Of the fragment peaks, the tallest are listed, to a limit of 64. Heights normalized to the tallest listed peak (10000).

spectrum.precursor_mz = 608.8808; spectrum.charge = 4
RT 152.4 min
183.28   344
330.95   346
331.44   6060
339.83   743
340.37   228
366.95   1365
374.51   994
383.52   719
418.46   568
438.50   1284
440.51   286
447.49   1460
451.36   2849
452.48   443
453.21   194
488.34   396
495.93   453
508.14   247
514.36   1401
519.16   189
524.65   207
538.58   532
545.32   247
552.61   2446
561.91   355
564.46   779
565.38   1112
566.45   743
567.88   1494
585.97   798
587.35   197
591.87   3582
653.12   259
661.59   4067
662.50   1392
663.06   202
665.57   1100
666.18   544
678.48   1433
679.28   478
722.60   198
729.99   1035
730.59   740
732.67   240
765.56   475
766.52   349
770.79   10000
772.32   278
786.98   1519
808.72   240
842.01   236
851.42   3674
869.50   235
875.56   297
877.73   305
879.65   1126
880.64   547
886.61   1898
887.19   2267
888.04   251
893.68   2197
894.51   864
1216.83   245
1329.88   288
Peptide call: [TMTpro]-IFLSQPILLELEAPLK[TMTpro]
Confidence: 99%
Calculated monoisotopic mass: 2431.4951 Da
Intensity explained: 66%
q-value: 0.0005
Observed mass: 2431.494 Da
Residues whose order the peaks leave open: P6-E10
Assigned peaks: y11^2 (770.79), y3^2 (331.44), y3 (661.59), b12^2 (851.42), y1 (451.36), y7^2 or b7^2 (552.61), b5 (893.68), b13^2 (886.61), b11^2 (786.98), b5^2 (447.49), b3 (678.48), y3 isotope (662.50), y4^2 (366.95), b2 (565.38), y9^2 or b9^2 (665.57), b10^2 (729.99), b5 isotope (894.51), y2 (564.46), b1 (418.46), b4 (765.56), y1 isotope (452.48), b13-H2O^2 (877.73), b5-H2O (875.56), y4 (732.67), b12-H2O^2 (842.01)

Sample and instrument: Organism(s): Mus musculus. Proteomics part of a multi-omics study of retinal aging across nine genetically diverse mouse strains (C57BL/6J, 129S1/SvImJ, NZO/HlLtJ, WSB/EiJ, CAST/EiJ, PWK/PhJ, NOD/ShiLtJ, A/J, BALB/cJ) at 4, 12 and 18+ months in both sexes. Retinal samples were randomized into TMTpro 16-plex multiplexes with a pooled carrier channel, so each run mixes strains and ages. Digestion enzyme: trypsin. MS instrument: Orbitrap Eclipse | fragmentation: CID. Expect fragment mass errors of up to 0.5 m/z.